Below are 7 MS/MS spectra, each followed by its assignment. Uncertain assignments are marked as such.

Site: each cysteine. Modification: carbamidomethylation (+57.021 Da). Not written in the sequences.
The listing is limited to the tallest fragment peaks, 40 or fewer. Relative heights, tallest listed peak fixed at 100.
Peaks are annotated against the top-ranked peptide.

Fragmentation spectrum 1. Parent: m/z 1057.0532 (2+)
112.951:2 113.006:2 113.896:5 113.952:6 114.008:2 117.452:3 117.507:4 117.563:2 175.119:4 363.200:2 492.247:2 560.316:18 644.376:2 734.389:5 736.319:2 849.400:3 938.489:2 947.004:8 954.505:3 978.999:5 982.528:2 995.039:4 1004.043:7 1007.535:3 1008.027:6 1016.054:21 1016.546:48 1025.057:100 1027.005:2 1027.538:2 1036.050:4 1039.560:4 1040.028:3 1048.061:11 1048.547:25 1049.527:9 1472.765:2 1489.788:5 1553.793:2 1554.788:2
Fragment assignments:
1025.057  parent-CH4SO(2+)
1048.547  parent-NH3(2+)
560.316  y5
1048.061  parent-H2O(2+)
947.004  y17-CH4SO(2+)
978.999  y17(2+)
1489.788  b13-CH4SO
175.119  y1
1039.560  y10-CH4SO
1554.788  b13 13C
1553.793  b13
938.489  y9-H2O
Proposed sequence: RRQEQIQAM[+15.9949]PLADSQAVR
Probability: 60%

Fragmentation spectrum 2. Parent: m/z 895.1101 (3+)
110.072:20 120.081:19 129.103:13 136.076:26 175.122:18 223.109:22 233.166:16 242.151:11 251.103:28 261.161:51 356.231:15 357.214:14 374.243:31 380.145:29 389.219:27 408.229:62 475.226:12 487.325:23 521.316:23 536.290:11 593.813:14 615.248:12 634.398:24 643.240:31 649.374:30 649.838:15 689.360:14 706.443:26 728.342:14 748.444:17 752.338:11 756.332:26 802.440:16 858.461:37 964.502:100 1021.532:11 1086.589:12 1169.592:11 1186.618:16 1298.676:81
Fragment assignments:
964.502  y18(2+)
858.461  y16(2+)
643.240  b5
756.332  b6
110.072  immonium H
120.081  immonium F
175.122  y1
1186.618  y11
728.342  a6
593.813  y11(2+)
536.290  y10-H2O(2+)
1169.592  y11-NH3
Proposed sequence: FNDEHIPDSPFVVPVASLSDDARR
Probability: 60%

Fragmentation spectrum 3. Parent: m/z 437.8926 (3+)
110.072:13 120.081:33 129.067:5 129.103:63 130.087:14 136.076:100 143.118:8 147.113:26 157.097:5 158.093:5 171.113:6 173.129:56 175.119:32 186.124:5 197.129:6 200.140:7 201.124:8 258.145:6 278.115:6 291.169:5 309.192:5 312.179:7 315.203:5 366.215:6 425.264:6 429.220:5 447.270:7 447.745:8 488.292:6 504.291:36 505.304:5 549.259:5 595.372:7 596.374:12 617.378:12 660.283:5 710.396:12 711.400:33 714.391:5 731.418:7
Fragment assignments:
129.103  y1-H2O
120.081  immonium F
147.113  y1
130.087  y1-NH3
488.292  b4
549.259  y5
186.124  y2-H2O
291.169  y3
660.283  y6-NH3
Proposed sequence: KM[+15.9949]VLFQEESGK
Probability: 90%
PTMs: oxidation on M2
Molecular formula: C57H94N14O19S
Theoretical neutral mass: 1310.6540 Da

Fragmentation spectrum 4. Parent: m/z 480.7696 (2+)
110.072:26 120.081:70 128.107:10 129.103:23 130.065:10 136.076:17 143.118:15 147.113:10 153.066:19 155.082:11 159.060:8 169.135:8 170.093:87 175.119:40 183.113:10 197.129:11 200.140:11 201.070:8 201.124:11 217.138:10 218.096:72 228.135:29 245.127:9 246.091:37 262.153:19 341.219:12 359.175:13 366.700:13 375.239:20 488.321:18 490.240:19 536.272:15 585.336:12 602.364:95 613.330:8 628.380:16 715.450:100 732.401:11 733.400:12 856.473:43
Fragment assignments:
715.450  y6
602.364  y5
218.096  a2
175.119  y1
246.091  b2
228.135  internal IN
375.239  y3
262.153  y2
488.321  y4
359.175  b3
585.336  y5-NH3
341.219  internal INI
200.140  internal IN-CO
201.124  internal IS
183.113  internal IS-H2O
245.127  y2-NH3
Proposed sequence: NMINIISR
Probability: 99%
PTMs: none
Molecular formula: C40H73N13O12S
Theoretical neutral mass: 959.5222 Da

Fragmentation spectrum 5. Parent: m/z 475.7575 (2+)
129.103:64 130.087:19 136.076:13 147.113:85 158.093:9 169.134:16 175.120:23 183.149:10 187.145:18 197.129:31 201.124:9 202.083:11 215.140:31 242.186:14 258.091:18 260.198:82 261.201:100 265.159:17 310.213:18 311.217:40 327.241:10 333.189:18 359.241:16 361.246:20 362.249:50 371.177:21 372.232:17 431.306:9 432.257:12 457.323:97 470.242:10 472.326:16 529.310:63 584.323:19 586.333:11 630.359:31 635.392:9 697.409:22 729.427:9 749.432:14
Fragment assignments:
175.120  y1
359.241  y3
472.326  y4
749.432  y6
136.076  immonium Y
202.083  b2
635.392  y5
158.093  y1-NH3
Proposed sequence: SNNYLALR
Probability: 90%
PTMs: none
Molecular formula: C41H67N13O13
Theoretical neutral mass: 949.4981 Da

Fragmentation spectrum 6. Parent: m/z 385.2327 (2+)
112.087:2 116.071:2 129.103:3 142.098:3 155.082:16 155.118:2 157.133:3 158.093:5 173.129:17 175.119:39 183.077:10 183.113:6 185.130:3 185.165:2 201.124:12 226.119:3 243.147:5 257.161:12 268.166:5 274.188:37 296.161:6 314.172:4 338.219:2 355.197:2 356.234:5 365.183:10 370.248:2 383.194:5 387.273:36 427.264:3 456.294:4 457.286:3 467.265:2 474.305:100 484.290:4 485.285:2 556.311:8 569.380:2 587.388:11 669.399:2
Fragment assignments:
474.305  y4
175.119  y1
274.188  y2
387.273  y3
173.129  internal LS-CO
155.082  a2
201.124  internal LS
257.161  y2-NH3
587.388  y5
183.077  b2
365.183  b4-H2O
296.161  b3
183.113  internal LS-H2O
383.194  b4
268.166  a3
158.093  y1-NH3
456.294  y4-H2O
157.133  internal AL-CO
185.130  internal AL
569.380  y5-H2O
355.197  a4
370.248  y3-NH3
112.087  immonium R-NH3
Proposed sequence: [-17.0265]-QALSLVR
Probability: 99%
PTMs: cyclisation to pyroglutamate on the N-terminus
Molecular formula: C34H60N10O10
Theoretical neutral mass: 768.4494 Da

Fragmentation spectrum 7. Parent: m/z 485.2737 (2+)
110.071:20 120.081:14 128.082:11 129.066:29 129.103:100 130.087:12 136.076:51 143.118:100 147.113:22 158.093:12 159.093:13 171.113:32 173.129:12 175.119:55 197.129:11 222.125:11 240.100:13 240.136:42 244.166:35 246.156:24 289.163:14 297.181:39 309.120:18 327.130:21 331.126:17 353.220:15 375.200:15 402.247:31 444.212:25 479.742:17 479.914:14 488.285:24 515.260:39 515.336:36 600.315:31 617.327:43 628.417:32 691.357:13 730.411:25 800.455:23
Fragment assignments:
175.119  y1
617.327  y5
240.136  b2
730.411  y6
246.156  y2
488.285  y4
375.200  y3
353.220  b3
158.093  y1-NH3
222.125  b2-H2O
Proposed sequence: [-17.0265]-QKIELEAR
Probability: 99%
PTMs: cyclisation to pyroglutamate on the N-terminus
Molecular formula: C42H72N12O14
Theoretical neutral mass: 968.5291 Da

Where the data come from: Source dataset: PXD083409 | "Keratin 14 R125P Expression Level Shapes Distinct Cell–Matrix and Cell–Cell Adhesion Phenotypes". This sample is of Homo sapiens origin. Sample conditions: material: integrin adhesion complexes from keratinocytes; time: 72 h culture; extract: DTBP-crosslinked integrin adhesion complex isolation, in-gel trypsin digestion. Peptides were generated by digestion with trypsin. The measurements were made on Q Exactive HF.